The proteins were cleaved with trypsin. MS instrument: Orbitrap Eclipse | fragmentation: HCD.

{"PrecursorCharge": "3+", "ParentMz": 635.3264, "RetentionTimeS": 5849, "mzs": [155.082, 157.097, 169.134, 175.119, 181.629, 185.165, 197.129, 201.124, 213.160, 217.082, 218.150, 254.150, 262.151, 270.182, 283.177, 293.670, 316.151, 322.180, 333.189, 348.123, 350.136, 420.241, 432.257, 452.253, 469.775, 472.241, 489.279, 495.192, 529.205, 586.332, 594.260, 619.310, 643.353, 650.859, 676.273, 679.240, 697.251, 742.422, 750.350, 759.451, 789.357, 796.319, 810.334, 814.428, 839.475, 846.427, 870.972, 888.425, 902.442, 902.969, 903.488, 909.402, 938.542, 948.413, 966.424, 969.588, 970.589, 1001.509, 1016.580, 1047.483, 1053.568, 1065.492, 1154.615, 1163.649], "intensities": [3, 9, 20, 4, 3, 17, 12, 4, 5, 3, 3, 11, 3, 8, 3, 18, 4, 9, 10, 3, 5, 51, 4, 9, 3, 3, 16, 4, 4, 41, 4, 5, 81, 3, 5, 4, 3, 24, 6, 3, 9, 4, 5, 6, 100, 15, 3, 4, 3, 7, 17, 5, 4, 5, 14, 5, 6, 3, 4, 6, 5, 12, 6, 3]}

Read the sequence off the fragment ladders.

At charge 3+, a precursor m/z of 635.3264 gives a neutral mass of 1902.957 Da.

y ions in order from the C-terminus, measured from water plus a proton (19.018):
y1 175.119: +156.101 = R
y2 262.151: +87.032 = S
y3 333.189: +71.038 = A
y4 432.257: +99.068 = V
y5 489.279: +57.022 = G
y6 586.332: +97.053 = P
y7 643.353: +57.021 = G
y8 742.422: +99.069 = V
y9 839.475: +97.053 = P
y10 938.542: +99.067 = V
y11 1053.568: +115.026 = D
y12 1154.615: +101.047 = T
MH+ - last y ion: 749.35 = an unread stretch

The b ions, taken from the N-terminus, build up from a proton (1.007):
b(n) 157.097: +156.090 = a gap that fits R, or G + V (order open)
b(n) 270.182: +113.085 = L/I
b(n) 472.241: +202.059 = a gap that fits A + M, or D + S (order open)
b(n) 619.310: +147.069 = F
b(n) 750.350: +131.040 = M
b(n) 966.424: +216.074 = a gap that fits D + T, or E + S (order open)
b(n) 1065.492: +99.068 = V

That gives [156.090 Da]L[202.059 Da]FMTDVPVGPGVASR; these steps do not settle the rest. Any L could be I.

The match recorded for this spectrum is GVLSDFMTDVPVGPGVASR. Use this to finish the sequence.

GV weighs 156.090, for the gap of 156.090.
SD weighs 202.059, for the gap of 202.059.
Calculated mass 1902.951 Da; observed 1902.957 Da.

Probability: 0.99
Ions assigned: [(155.082, "int GP"), (157.097, "b_2"), (169.134, "int VP-CO"), (175.119, "y_1"), (197.129, "int VP"), (201.124, "int LS"), (217.082, "int TD"), (254.150, "int PVG"), (262.151, "y_2"), (270.182, "b_3"), (293.670, "y_6++"), (316.151, "int LSD"), (322.180, "y_7++"), (333.189, "y_3"), (348.123, "int MTD"), (350.136, "int SDF"), (420.241, "y_9++"), (432.257, "y_4"), (469.775, "y_10++"), (472.241, "b_5"), (489.279, "y_5"), (495.192, "int DFMT"), (586.332, "y_6"), (619.310, "b_6"), (643.353, "y_7"), (742.422, "y_8"), (750.350, "b_7"), (839.475, "y_9"), (938.542, "y_10"), (948.413, "b_9-H2O"), (966.424, "b_9"), (1047.483, "b_10-H2O"), (1053.568, "y_11"), (1065.492, "b_10"), (1154.615, "y_12")]
Probable co-eluting peptide: VLDFEHFLPM[+15.9949]LQTVAK (3+, m/z 635.34): b_2 213.160, y_2 218.150, b_7 888.425, b_8 1001.509, y_9 1016.580, y_10 1163.649